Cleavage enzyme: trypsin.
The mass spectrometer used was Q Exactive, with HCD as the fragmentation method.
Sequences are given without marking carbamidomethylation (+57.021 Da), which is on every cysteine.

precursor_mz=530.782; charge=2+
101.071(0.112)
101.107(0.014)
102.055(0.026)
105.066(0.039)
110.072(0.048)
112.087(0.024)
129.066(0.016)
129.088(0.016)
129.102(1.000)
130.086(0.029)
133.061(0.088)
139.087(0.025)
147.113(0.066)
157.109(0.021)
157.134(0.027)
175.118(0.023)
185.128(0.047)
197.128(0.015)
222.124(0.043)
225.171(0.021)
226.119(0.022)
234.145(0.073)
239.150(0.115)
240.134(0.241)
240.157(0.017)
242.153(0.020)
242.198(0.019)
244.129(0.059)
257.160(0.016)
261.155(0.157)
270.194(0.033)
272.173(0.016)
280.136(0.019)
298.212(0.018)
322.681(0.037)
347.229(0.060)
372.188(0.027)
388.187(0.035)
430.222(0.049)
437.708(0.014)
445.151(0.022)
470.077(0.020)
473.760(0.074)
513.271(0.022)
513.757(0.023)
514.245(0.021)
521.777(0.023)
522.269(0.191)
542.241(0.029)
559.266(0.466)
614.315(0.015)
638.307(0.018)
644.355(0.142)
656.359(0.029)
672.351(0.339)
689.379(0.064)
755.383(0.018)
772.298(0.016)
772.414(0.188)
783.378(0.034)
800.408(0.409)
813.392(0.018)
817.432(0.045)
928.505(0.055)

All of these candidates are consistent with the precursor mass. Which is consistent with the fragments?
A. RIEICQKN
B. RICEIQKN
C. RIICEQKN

Choice B, RICEIQKN.

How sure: very high, 99%
Fragment matches: b(4) at 559.266; b(6) at 800.408; b(5) at 672.351; parent-NH3^2+ at 522.269; a(6) at 772.414; y(2) at 261.155; a(5) at 644.355; imm. Q at 101.071; y(1) at 133.061; y(2)-NH3 at 244.129; b(7) at 928.505; b(3) at 430.222; b(6)-NH3 at 783.378; b(2) at 270.194; b(4)-NH3 at 542.241; y(3)-NH3 at 372.188; imm. E at 102.055; imm. R-NH3 at 112.087; parent-H2O^2+ at 521.777; b(4)^2+ at 280.136; a(2) at 242.198; QK internal at 257.160; y(5)-NH3 at 614.315; imm. K at 101.107